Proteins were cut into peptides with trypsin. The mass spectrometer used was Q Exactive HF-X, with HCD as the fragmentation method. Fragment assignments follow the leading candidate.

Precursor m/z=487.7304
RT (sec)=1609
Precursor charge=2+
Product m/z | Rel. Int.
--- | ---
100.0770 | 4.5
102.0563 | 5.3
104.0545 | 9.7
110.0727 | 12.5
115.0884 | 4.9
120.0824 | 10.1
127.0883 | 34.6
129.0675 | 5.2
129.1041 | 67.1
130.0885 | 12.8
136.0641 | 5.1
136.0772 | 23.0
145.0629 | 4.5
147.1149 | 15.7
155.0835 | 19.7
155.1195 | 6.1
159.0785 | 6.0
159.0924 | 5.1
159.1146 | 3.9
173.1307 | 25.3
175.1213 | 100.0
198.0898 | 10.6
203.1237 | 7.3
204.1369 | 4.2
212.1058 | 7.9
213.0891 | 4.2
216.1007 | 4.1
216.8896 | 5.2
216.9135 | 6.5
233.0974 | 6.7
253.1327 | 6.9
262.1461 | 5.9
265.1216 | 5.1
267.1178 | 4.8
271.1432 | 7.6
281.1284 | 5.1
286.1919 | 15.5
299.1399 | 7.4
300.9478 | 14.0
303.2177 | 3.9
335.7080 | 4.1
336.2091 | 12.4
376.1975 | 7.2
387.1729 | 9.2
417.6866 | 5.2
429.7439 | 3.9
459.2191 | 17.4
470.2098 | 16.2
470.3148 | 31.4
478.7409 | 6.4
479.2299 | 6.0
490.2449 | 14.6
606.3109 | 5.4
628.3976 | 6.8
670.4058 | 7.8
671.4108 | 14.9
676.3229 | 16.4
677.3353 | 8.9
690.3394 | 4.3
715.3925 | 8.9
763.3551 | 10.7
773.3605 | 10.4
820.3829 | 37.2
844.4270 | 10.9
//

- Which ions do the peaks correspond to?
  - y1, 175.1213
- y3, 376.1975
- y4, 490.2449
- y5, 676.3229
- y6, 763.3551
- y7, 820.3829
- y8++, 459.2191
- b2, 155.0835
- b3, 212.1058
- b4, 299.1399
- b4-H2O, 281.1284
- a2, 127.0883
- a4, 271.1432
- imm(W), 159.0924

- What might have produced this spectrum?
  GPGSWNSNR - 99%

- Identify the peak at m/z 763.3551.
  The ion at m/z 763.3551 is y6, corresponding to the last 6 residues (SWNSNR), charge 1+.

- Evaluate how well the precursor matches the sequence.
  The calculated m/z equals 487.7256; accordingly, the error equals +9.9 ppm.

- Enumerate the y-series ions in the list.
  y1, y3, y4, y5, y6, y7 and y8.

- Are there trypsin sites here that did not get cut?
  No.